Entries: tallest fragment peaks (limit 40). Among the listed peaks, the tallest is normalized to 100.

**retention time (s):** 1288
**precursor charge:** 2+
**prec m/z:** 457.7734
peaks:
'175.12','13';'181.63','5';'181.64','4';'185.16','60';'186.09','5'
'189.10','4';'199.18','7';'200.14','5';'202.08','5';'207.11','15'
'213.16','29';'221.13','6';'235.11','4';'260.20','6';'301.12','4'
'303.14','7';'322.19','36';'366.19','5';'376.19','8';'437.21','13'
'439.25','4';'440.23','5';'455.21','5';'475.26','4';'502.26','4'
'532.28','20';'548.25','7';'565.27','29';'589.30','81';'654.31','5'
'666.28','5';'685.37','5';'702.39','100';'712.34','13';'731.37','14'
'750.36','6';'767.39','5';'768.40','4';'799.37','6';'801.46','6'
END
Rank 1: LVIGGVSNR
How sure: confident
Modified residues: none
Theoretical neutral mass: 913.5345 Da
Mass error: -2.5 ppm
Share of listed intensity explained: 57%
Protein match: Bud site selection protein RAX2 (RAX2, Q12465)
Location: 652-660
Neutral mass: 913.532 Da
Residues the ladder does not order: S7-N8
Peak labels: 702.39 y7 | 589.30 y6 | 185.16 a2 | 213.16 b2 | 532.28 y5 | 175.12 y1 | 376.19 y3 | 801.46 y8 | 475.26 y4
Likely interfering peptide: GGSFQDFR/2 at m/z 457.21, with 202.08 b3 | 322.19 y2 | 437.21 y3 | 565.27 y4 | 712.34 y5 | 799.37 y6

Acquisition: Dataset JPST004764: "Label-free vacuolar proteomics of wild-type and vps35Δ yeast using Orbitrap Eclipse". The sample under study is from Saccharomyces cerevisiae. Sample details: strain: BY4741; material: isolated vacuoles; genotype: vps35 deletion; time: stationary phase. Proteins were digested with trypsin. Measured on Orbitrap Eclipse (HCD).